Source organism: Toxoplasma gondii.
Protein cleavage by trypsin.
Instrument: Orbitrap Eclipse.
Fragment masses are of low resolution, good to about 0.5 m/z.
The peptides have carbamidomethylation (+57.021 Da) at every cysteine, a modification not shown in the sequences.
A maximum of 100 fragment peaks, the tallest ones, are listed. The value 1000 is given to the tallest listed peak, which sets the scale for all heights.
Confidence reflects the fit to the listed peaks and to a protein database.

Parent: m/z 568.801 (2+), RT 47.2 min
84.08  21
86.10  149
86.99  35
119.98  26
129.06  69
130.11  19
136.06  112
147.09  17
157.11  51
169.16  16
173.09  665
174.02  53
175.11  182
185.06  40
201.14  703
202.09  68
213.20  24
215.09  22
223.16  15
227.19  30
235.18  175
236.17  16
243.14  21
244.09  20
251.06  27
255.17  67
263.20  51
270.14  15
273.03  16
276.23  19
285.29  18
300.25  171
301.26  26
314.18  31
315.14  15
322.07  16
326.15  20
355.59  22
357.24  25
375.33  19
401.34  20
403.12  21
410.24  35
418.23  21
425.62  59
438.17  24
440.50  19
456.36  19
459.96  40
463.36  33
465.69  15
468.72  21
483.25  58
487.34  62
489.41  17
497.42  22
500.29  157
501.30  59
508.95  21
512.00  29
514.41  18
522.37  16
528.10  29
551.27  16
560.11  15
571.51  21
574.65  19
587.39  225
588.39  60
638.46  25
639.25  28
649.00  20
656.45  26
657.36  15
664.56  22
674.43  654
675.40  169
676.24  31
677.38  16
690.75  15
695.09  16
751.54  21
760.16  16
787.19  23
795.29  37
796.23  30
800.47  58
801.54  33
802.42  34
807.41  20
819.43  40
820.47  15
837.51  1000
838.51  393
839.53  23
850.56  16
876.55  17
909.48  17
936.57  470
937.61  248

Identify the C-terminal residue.
Arginine, R.

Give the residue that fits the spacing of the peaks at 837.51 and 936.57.
gap=99.06; residue=valine (V); residue mass=99.07

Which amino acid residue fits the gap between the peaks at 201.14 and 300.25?
Delta = 99.11; match: valine (V) (residue mass 99.07).

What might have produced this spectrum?
SLVYSSPLDR
How sure: 0.99

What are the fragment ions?
86.10 (immonium L/I); 136.06 (immonium Y); 173.09 (a2); 175.11 (y1); 201.14 (b2); 300.25 (b3); 463.36 (b4); 500.29 (y4); 501.30 (y4 M+1); 587.39 (y5); 588.39 (y5 M+1); 656.45 (y6-18); 674.43 (y6); 675.40 (y6 M+1); 837.51 (y7); 838.51 (y7 M+1); 936.57 (y8); 937.61 (y8 M+1)

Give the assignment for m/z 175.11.
The identity of the m/z 175.11 peak is y1: the last residue (R), charge 1+.

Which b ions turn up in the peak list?
b2, b3 and b4.

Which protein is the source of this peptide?
Proteophosphoglycan PPG1 (PPG1, A0A125YQC7), residues 1428 to 1437.